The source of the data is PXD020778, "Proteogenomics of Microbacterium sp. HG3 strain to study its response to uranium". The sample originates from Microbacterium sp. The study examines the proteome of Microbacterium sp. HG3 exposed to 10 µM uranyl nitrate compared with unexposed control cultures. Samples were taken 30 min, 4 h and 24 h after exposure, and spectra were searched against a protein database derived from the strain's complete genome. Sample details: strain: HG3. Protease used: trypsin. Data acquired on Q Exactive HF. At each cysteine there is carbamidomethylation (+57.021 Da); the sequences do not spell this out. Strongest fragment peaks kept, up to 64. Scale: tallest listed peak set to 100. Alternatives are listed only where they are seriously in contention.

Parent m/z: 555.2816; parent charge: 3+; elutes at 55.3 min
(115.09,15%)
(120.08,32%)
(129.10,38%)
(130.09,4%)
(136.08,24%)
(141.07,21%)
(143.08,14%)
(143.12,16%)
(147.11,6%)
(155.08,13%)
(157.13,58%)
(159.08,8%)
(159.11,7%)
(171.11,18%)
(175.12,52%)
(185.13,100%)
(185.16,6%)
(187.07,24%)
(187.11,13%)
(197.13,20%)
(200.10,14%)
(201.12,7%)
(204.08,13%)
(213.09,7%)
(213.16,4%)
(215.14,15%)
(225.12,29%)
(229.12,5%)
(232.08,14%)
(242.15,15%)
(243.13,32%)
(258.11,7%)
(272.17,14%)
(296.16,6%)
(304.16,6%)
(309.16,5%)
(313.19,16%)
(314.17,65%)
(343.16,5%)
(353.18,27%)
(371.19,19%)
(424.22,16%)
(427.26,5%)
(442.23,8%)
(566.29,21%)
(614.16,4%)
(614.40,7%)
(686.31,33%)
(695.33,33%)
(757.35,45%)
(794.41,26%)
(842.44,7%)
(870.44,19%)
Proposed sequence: RTESPDALVEYVER (confidence 0.99)
Molecular formula: C71H114N20O26
Calculated monoisotopic mass: 1662.8213 Da
Error: +1.0 ppm
Explained intensity: 26%
Cleavages seen: 7 of 13
From protein: Cell division protein FtsK (MLI01_16240, A0A4Y4B7H6)
Precursor neutral mass: 1662.823 Da
Explained peaks:
imm(Y) 136.08
y1 175.12
y2 304.16
y4 566.29
b6 686.31
y5 695.33
b7 757.35
y6 794.41
a8 842.44
b8 870.44